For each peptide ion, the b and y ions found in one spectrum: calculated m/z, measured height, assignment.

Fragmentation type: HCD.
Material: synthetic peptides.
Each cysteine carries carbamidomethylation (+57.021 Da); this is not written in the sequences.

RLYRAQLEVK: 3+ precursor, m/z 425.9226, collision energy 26
m/z: 147.113; Int: 11.4 <y1>
m/z: 246.181; Int: 16.6 <y2>
m/z: 270.192; Int: 0.4 <b2>
m/z: 295.182; Int: 0.9 <b4(2+)>
m/z: 394.730; Int: 2.8 <b6(2+)>
m/z: 433.256; Int: 0.4 <b3>
m/z: 451.272; Int: 6.2 <b7(2+)>
m/z: 488.308; Int: 0.7 <y4>
m/z: 503.788; Int: 0.2 <y8(2+)>
m/z: 515.793; Int: 100.0 <b8(2+)>
m/z: 560.330; Int: 0.8 <y9(2+)>
m/z: 565.327; Int: 29.2 <b9(2+)>
m/z: 616.366; Int: 0.5 <y5>
m/z: 687.404; Int: 0.5 <y6>
m/z: 1030.579; Int: 0.4 <b8>

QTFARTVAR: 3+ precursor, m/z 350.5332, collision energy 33
m/z: 175.119; Int: 94.0 <y1>
m/z: 223.640; Int: 0.5 <y4(2+)>
m/z: 246.156; Int: 24.8 <y2>
m/z: 301.690; Int: 18.3 <y5(2+)>
m/z: 337.209; Int: 100.0 <y6(2+)>
m/z: 345.224; Int: 15.1 <y3>
m/z: 410.743; Int: 89.3 <y7(2+)>
m/z: 446.272; Int: 33.8 <y4>
m/z: 461.267; Int: 31.0 <y8(2+)>

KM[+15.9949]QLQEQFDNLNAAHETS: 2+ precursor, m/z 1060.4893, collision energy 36
m/z: 106.050; Int: 3.8 <y1>
m/z: 276.138; Int: 21.4 <b2>
m/z: 404.196; Int: 12.2 <b3>
m/z: 473.199; Int: 100.0 <y4>
m/z: 517.280; Int: 11.3 <b4>
m/z: 544.236; Int: 30.6 <y5>
m/z: 615.273; Int: 25.8 <y6>
m/z: 645.339; Int: 12.9 <b5>
m/z: 696.335; Int: 6.1 <b11(2+)>
m/z: 729.316; Int: 30.5 <y7>
m/z: 774.381; Int: 8.7 <b6>
m/z: 788.875; Int: 11.5 <b13(2+)>
m/z: 842.400; Int: 8.4 <y8>
m/z: 892.923; Int: 6.6 <b15(2+)>
m/z: 902.440; Int: 10.0 <b7>
m/z: 956.443; Int: 18.5 <y9>
m/z: 957.444; Int: 14.2 <b16(2+)>
m/z: 1071.470; Int: 6.7 <y10>
m/z: 1164.535; Int: 7.1 <b9>
m/z: 1218.539; Int: 10.6 <y11>
m/z: 1346.597; Int: 8.1 <y12>
m/z: 1475.640; Int: 6.3 <y13>